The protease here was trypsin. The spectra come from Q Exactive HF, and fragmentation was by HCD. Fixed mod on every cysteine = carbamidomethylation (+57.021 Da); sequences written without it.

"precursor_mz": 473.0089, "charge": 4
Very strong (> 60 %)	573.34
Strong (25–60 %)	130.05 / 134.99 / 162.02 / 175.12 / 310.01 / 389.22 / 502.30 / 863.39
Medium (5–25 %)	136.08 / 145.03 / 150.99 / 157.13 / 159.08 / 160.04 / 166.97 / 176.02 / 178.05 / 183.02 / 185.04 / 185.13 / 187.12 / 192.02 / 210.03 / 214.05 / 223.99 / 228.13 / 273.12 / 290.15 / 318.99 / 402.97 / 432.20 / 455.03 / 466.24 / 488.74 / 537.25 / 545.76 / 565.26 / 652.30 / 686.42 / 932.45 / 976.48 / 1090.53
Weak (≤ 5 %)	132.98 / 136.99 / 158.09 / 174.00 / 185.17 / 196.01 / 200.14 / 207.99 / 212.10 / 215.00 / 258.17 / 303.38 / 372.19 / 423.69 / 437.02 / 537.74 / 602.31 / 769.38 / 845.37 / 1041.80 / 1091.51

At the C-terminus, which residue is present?
Arginine (R).

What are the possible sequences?
  TGYKDSPNLNLIALVDR [99%]

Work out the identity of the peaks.
175.12	y1
290.15	y2
389.22	y3
502.30	y4
573.34	y5
686.42	y6
159.08	b2
565.26	b5
652.30	b6
863.39	b8
432.20	b8(2+)
976.48	b9
488.74	b9(2+)
1090.53	b10
545.76	b10(2+)
602.31	b11(2+)
158.09	y1-NH3
273.12	y2-NH3
372.19	y3-NH3
845.37	b8-H2O
423.69	b8-NH3(2+)
537.25	b10-NH3(2+)
157.13	IA-CO internal
185.13	IA internal
200.14	NL-CO internal
212.10	PN internal
228.13	NL internal
136.08	immonium Y